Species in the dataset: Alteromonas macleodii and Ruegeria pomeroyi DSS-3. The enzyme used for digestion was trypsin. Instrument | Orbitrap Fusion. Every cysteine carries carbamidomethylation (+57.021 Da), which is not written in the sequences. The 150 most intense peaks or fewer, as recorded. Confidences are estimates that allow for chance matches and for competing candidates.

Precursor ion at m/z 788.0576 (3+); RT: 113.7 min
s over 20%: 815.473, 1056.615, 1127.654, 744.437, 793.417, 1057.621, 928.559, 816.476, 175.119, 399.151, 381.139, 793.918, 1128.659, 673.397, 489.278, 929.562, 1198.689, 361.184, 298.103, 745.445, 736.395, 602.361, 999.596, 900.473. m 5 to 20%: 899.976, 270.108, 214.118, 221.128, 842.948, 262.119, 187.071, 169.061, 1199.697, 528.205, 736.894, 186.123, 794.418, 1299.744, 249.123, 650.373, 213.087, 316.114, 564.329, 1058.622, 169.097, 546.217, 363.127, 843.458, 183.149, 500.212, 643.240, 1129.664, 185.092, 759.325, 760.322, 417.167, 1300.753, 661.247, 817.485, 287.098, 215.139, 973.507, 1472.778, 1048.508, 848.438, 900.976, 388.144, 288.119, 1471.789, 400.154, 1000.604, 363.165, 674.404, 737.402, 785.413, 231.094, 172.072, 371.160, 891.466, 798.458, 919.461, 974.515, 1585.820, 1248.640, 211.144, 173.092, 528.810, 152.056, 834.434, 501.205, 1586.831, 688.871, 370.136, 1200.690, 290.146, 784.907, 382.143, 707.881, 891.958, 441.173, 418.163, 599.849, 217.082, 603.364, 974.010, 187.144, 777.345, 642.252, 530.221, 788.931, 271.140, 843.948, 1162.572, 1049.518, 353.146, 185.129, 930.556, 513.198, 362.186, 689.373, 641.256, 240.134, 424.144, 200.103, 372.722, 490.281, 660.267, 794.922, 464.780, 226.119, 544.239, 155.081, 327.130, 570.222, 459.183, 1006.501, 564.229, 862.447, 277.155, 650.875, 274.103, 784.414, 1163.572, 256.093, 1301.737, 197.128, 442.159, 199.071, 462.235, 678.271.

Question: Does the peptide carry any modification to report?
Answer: No, none.

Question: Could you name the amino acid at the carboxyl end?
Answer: Arginine [R].

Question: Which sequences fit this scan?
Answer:
* EGETFNVNGDTAAGAIAAALKADR | high, 99%

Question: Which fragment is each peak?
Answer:
155.081,internal TA-H2O
169.061,b2-H2O
172.072,internal NG
173.092,internal TA
175.119,y1
185.129,internal AI
186.123,internal NV-CO
187.071,b2
199.071,internal DT-H2O
200.103,internal AAG
214.118,internal NV
217.082,internal DT
221.128,internal TF-CO
249.123,internal TF
256.093,internal GDT-H2O
262.119,internal FN
271.140,internal VNG
274.103,internal GDT
287.098,internal NGD
288.119,a3
290.146,y2
298.103,b3-H2O
316.114,b3
361.184,y3
362.186,y3 isotope
363.165,internal TFN
372.722,y7++
388.144,internal NGDT
399.151,b4-H2O
400.154,b4-H2O isotope
417.167,b4
462.235,internal TFNV
464.780,y9++
489.278,y4
490.281,y4 isotope
528.810,y11++
546.217,b5-H2O
564.229,b5
564.329,y12++
599.849,y13++
602.361,y5
603.364,y5 isotope
650.373,y14++
650.875,y14++ isotope
660.267,b6-H2O
661.247,b6-NH3
673.397,y6
674.404,y6 isotope
678.271,b6
707.881,y15++
736.395,y16++
736.894,y16++ isotope
744.437,y7
745.445,y7 isotope
759.325,b7-H2O
760.322,b7-H2O isotope
777.345,b7
784.414,y17-H2O++
784.907,y17-NH3++
785.413,y17-NH3++ isotope
793.417,y17++
793.918,y17++ isotope
794.418,y17++ 2nd isotope
794.922,y17++ 3rd isotope
815.473,y8
816.476,y8 isotope
817.485,y8 2nd isotope
834.434,y18-NH3++
842.948,y18++
891.466,y19-NH3++
899.976,y19++
900.473,y19++ isotope
900.976,y19++ 2nd isotope
928.559,y9
929.562,y9 isotope
973.507,y20++
974.010,y20++ isotope
974.515,y20++ 2nd isotope
999.596,y10
1000.604,y10 isotope
1056.615,y11
1057.621,y11 isotope
1058.622,y11 2nd isotope
1127.654,y12
1128.659,y12 isotope
1129.664,y12 2nd isotope
1198.689,y13
1199.697,y13 isotope
1200.690,y13 2nd isotope
1299.744,y14
1300.753,y14 isotope
1471.789,y16
1585.820,y17
1586.831,y17 isotope

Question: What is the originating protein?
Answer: Acetylglutamate kinase (argB, Q5LW17, Ruegeria pomeroyi), residues 179 to 202.

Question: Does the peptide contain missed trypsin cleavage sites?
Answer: The number of missed sites is 1: after K21.